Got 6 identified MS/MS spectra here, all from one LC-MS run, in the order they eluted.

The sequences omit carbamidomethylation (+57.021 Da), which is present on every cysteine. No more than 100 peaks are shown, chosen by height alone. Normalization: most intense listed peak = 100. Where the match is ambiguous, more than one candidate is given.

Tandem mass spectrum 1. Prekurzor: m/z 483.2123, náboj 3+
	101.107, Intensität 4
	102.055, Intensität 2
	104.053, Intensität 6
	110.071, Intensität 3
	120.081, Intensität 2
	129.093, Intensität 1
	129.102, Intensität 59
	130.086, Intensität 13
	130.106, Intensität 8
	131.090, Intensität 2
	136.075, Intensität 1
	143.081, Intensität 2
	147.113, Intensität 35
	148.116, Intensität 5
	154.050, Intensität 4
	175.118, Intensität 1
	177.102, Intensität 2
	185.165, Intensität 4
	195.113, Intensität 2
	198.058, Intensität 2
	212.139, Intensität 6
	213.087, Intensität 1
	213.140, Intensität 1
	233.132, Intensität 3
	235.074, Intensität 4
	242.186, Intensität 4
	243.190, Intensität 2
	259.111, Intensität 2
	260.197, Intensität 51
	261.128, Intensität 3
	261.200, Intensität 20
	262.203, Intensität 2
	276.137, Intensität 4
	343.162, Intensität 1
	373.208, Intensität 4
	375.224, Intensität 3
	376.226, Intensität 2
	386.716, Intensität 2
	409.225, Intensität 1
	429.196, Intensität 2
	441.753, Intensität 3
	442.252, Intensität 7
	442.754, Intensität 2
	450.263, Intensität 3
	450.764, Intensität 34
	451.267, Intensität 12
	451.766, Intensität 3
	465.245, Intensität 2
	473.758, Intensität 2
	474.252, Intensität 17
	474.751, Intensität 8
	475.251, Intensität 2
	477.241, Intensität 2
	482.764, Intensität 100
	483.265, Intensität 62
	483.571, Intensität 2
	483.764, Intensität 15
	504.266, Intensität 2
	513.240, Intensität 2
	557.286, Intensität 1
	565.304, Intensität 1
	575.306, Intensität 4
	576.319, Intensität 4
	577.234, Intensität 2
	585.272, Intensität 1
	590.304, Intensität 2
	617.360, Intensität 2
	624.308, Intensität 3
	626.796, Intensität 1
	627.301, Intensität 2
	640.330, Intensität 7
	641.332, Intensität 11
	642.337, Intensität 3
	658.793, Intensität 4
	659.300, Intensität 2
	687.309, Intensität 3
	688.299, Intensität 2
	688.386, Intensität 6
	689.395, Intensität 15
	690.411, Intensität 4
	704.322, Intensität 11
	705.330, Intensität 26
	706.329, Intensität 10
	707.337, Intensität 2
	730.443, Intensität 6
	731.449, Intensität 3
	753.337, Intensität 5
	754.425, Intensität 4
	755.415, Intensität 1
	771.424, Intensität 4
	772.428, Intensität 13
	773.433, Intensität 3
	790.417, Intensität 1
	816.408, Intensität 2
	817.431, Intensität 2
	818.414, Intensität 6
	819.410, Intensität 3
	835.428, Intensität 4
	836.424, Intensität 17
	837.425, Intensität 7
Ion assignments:
y1: 147.11
y3: 373.21
y7: 816.41
y8^2: 477.24
y10^2: 585.27
y11^2: 658.79
y1-H2O: 129.10
y1-NH3: 130.09
y11-CH4SO^2: 626.80
K immonium: 101.11
E immonium: 102.06
M immonium: 104.05
H immonium: 110.07
y1-H2O+i: 130.11
y1-NH3+i: 131.09
y1+i: 148.12
y11-CH4SO^2+i: 627.30
y11^2+i: 659.30
Top candidate: MM(+15.99)DTHDTNLPEK (very likely, 85%) or M(+15.99)MDTHDTNLPEK (long shot, 5%)
The site of the modification is ambiguous.
Likely co-fragmented peptide: KM(+15.99)LAEDLK (2+, m/z 482.26): y2 260.20, b2 276.14, y3 375.22, y4 504.27, y5 575.31, y6 688.39, y7 835.43

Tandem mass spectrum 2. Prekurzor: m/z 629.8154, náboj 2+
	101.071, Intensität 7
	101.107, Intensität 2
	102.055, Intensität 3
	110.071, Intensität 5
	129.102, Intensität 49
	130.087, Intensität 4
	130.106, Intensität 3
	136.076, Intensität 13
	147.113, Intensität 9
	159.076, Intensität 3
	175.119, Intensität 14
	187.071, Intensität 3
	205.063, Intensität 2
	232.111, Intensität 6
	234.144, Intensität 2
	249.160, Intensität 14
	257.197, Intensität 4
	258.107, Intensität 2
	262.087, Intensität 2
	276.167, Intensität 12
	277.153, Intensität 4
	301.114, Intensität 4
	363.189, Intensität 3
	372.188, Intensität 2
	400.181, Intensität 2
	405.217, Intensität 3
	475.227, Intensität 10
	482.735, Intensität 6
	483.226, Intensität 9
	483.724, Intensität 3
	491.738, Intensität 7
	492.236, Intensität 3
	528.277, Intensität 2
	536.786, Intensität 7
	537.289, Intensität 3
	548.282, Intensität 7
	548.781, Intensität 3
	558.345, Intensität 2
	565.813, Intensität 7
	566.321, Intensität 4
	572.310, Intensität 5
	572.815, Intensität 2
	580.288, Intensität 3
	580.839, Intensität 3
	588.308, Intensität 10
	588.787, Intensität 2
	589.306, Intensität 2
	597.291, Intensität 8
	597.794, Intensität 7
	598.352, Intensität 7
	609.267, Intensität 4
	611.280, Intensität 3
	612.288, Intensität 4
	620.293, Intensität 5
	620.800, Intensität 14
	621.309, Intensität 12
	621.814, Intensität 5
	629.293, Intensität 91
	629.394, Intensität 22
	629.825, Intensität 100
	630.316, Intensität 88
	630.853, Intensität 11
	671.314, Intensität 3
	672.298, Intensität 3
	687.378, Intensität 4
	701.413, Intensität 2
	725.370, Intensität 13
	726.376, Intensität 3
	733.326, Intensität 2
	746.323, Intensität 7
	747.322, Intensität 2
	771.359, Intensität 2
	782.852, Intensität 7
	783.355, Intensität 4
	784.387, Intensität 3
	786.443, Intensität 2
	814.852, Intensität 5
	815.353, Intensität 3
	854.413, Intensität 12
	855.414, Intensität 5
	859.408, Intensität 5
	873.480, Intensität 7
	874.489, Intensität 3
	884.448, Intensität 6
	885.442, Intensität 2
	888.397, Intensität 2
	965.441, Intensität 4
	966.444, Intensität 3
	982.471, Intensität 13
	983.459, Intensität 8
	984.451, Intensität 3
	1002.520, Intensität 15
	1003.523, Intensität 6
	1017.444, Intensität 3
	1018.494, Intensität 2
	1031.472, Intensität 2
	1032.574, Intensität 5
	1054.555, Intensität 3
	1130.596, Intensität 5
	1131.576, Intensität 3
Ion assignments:
y1: 175.12
y4: 475.23
y5: 588.31
y6: 725.37
y6^2: 363.19
y7: 854.41
y8: 982.47
y8^2: 491.74
y9^2: 548.28
b2: 277.15
b3: 405.22
b5: 671.31
y8-NH3: 965.44
y8-H2O^2: 482.74
y8-NH3^2: 483.23
a2: 249.16
int GNE: 301.11
Q immonium: 101.07
E immonium: 102.06
H immonium: 110.07
Y immonium: 136.08
y8-NH3^2+i: 483.72
y8^2+i: 492.24
y9^2+i: 548.78
y5+i: 589.31
y6+i: 726.38
y7+i: 855.41
y8-NH3+i: 966.44
Top candidate: YLQEHLGNER (near certain, 99%)
Likely co-fragmented peptide: KKESVEGLVNR (2+, m/z 629.86): b2 257.20, y6 687.38, y7 786.44, y8 873.48, y9 1002.52

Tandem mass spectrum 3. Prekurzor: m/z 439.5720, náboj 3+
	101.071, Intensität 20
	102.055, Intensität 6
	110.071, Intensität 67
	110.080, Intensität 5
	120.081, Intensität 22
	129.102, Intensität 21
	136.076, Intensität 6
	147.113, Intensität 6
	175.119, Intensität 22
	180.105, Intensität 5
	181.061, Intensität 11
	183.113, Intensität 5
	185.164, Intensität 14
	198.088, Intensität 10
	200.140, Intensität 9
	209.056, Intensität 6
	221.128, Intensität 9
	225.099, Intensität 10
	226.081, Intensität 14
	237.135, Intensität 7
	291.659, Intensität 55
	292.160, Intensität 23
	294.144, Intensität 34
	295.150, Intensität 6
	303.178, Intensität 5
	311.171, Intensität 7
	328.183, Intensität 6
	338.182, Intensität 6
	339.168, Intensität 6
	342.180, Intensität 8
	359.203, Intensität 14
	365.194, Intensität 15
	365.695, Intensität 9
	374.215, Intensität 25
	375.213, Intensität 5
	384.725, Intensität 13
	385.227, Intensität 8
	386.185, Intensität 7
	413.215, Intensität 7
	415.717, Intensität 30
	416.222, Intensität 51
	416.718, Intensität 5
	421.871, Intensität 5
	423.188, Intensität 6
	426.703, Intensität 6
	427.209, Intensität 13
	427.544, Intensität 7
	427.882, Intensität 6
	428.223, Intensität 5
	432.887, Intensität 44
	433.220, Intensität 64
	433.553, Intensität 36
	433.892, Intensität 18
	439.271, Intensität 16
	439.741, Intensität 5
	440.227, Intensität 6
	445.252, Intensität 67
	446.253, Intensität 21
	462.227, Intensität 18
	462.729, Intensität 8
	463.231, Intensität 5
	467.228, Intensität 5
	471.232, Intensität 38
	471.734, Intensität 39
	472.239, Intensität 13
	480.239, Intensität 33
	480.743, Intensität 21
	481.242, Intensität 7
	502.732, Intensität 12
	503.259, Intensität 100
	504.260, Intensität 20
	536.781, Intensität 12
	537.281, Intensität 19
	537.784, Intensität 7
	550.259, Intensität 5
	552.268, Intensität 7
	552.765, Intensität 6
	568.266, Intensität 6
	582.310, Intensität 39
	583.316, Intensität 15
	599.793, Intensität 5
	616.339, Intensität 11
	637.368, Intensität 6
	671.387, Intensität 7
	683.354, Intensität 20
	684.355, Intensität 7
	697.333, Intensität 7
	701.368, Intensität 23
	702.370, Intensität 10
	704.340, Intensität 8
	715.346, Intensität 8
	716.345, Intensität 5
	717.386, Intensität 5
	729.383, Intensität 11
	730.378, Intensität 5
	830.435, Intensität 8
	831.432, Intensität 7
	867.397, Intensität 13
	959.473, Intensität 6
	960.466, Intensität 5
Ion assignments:
y1: 175.12
y3: 359.20
y3^2: 180.11
y4: 416.22
y6: 616.34
y7: 717.39
b5: 503.26
b7: 701.37
y3-NH3: 342.18
b6-H2O: 582.31
b6-H2O^2: 291.66
b7-CH4SO: 637.37
b7-H2O: 683.35
b6-H2O^2+i: 292.16
b5+i: 504.26
b6-H2O+i: 583.32
b7-H2O+i: 684.36
b7+i: 702.37
Top candidate: KM(+15.99)GVAPTISGPSR (very likely, 90%) or KMGVAP(+15.99)TISGPSR (long shot, 5%)
The site of the modification is ambiguous.

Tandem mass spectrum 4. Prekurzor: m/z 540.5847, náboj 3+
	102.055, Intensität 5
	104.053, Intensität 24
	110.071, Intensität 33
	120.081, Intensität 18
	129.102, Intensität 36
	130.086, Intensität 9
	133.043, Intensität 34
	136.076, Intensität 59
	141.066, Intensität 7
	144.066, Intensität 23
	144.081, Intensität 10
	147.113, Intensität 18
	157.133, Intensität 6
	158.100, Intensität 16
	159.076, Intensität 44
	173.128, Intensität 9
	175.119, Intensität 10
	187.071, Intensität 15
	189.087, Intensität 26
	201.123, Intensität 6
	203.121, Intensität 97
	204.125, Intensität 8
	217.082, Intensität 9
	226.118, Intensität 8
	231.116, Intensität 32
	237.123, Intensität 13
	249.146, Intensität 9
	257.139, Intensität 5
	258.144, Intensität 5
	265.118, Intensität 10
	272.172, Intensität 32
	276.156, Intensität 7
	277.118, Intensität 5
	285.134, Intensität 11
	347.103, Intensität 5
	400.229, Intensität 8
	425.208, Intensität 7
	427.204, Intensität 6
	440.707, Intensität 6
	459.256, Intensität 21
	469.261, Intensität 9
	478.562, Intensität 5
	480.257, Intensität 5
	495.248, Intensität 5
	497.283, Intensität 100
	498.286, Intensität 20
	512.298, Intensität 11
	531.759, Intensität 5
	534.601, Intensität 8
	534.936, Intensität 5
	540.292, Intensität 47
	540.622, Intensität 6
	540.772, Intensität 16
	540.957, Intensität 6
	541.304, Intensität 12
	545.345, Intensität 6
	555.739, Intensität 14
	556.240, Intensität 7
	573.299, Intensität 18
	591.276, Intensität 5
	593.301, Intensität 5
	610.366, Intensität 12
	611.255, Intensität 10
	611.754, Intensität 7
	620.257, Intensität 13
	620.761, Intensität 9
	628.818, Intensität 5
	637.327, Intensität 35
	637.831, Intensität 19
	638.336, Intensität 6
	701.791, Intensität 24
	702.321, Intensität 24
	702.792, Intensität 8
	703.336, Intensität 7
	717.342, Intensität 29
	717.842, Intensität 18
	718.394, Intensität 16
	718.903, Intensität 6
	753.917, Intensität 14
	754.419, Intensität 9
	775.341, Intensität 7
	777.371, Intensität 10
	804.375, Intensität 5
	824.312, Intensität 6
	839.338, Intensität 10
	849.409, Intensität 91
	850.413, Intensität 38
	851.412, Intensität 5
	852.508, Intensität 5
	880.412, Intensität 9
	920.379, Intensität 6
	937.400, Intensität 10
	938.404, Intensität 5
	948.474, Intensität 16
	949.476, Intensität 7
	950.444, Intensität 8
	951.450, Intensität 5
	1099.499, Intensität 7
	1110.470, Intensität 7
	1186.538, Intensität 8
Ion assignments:
y1: 175.12
y3: 400.23
y4: 497.28
y4^2: 249.15
y5: 610.37
y7: 852.51
y11^2: 637.33
y12^2: 717.34
y12^3: 478.56
b2: 187.07
b3: 347.10
y4-NH3: 480.26
y11-NH3^2: 628.82
a2: 159.08
F immonium: 120.08
C(cam) immonium: 133.04
y4+i: 498.29
y11^2+i: 637.83
y11^2+2i: 638.34
y12^2+i: 717.84
Top candidate: DACGGCFNKIPPQR (near certain, 99%)
Likely co-fragmented peptide: MVFENPQSK (2+, m/z 540.26): y1 147.11, b2 231.12, y4 459.26, y5 573.30, y7 849.41, y8 948.47

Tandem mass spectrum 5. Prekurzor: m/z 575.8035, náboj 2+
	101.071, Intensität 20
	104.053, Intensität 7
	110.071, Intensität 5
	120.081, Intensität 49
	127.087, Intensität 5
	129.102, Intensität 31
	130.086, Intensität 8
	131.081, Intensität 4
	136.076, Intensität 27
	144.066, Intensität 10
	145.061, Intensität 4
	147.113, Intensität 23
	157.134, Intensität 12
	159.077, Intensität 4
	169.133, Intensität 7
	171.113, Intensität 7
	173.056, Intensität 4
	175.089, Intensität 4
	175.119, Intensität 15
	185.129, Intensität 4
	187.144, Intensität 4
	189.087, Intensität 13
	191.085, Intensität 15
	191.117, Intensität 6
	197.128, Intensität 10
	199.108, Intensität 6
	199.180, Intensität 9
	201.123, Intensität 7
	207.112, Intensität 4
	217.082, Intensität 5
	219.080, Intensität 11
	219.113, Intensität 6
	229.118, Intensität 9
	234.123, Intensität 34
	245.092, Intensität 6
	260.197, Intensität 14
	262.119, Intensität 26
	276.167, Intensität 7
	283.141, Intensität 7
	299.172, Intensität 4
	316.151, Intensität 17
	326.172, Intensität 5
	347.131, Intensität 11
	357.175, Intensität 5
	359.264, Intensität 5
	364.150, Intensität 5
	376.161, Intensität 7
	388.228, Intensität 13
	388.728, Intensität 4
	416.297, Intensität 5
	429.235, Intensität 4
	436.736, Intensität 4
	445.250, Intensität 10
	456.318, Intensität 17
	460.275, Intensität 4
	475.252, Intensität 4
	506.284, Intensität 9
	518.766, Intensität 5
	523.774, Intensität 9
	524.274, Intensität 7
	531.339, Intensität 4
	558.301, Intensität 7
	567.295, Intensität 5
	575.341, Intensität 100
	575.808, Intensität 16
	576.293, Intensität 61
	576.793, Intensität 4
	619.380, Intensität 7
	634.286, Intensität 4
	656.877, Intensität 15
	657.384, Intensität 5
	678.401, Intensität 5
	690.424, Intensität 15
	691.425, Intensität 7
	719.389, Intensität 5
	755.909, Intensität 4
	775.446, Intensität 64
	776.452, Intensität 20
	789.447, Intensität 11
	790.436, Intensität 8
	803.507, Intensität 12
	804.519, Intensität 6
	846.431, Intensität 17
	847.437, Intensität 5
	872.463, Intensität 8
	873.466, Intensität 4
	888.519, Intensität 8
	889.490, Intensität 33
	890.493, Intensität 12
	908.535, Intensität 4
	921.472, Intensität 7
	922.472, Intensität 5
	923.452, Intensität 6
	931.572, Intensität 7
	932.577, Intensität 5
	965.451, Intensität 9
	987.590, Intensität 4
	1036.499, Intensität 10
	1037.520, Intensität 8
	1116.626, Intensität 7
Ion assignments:
y1: 175.12
y3: 416.30
y6: 775.45
y6^2: 388.23
y7: 889.49
y7^2: 445.25
b2: 262.12
b3: 376.16
y7-NH3: 872.46
y7-NH3^2: 436.74
b2-NH3: 245.09
a2: 234.12
precursor-NH3^2: 567.30
precursor^2: 575.81
F immonium: 120.08
y6^2+i: 388.73
y6+i: 776.45
y7-NH3+i: 873.47
y7+i: 890.49
Top candidate: NFNPFDLKR (near certain, 99%)
Likely co-fragmented peptide: M(+15.99)AQIAYPVIK (2+, m/z 575.32): y1 147.11, b2 219.08, y2 260.20, y3 359.26, y4 456.32, y5 619.38, y6 690.42, y7 803.51

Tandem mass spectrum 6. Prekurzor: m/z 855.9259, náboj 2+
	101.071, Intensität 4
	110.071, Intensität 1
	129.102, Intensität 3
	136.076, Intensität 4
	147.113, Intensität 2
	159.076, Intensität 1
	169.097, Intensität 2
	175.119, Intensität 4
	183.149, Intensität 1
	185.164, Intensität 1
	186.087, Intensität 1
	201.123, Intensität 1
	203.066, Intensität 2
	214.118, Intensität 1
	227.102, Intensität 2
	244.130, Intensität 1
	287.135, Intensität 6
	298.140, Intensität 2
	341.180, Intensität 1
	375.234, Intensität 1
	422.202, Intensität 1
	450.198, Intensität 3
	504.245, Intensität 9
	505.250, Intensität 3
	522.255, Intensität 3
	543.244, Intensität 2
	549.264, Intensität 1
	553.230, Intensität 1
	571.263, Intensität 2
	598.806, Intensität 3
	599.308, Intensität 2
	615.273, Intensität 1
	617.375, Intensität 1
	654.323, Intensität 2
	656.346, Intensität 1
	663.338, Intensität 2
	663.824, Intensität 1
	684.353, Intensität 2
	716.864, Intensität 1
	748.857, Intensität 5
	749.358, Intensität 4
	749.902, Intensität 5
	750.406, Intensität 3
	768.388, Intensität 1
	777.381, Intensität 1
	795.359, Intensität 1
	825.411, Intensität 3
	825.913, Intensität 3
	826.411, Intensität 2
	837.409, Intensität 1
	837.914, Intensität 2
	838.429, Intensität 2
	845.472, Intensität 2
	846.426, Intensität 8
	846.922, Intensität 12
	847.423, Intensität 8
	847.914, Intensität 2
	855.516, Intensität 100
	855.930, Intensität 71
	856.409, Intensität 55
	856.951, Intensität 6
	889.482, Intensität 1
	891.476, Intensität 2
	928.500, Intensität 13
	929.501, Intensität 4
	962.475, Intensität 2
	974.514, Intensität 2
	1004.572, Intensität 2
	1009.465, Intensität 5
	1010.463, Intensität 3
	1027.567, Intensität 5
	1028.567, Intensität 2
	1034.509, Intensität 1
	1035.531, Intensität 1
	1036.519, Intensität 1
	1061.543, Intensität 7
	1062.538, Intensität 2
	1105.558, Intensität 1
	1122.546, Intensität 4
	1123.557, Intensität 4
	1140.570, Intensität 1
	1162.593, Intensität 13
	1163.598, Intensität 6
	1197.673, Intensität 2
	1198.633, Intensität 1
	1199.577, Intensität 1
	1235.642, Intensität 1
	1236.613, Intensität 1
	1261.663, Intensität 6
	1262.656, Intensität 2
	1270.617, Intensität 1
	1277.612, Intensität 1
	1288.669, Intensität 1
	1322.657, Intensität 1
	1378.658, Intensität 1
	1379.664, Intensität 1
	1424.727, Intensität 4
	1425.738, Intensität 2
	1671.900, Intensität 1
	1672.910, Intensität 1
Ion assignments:
y1: 175.12
y3: 375.23
y7: 845.47
y8: 974.51
y9: 1061.54
y10: 1162.59
y11: 1261.66
y12: 1424.73
b2: 159.08
b3: 287.14
b4: 450.20
b5: 549.26
y13-NH3^2: 768.39
a4: 422.20
precursor-H2O^2: 846.92
precursor^2: 855.93
Q immonium: 101.07
Y immonium: 136.08
precursor-H2O^2+i: 847.42
y9+i: 1062.54
y10+i: 1163.60
y12+i: 1425.74
Top candidate: TGQYVTSEEVLESLR (very likely, 90%)

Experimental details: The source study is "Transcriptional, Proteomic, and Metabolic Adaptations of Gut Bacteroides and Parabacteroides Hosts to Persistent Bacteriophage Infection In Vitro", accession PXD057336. The study asks how gut Bacteroides and Parabacteroides hosts adapt to persistent phage infection (crAss-like and other phages), allowing phage and host to coexist. Four phage-host pairs were serially co-cultured with phage, or without phage as controls, for 5 days in FAB medium, with 4 biological replicates each. Cell pellets and culture supernatants were collected at mid-log phase on day 5 for proteomics. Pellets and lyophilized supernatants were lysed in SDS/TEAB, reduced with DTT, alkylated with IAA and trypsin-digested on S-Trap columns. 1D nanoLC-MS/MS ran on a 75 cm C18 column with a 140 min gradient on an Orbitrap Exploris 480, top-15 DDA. Protein digestion was performed with trypsin. The spectra come from Orbitrap Exploris 480, and fragmentation was by HCD.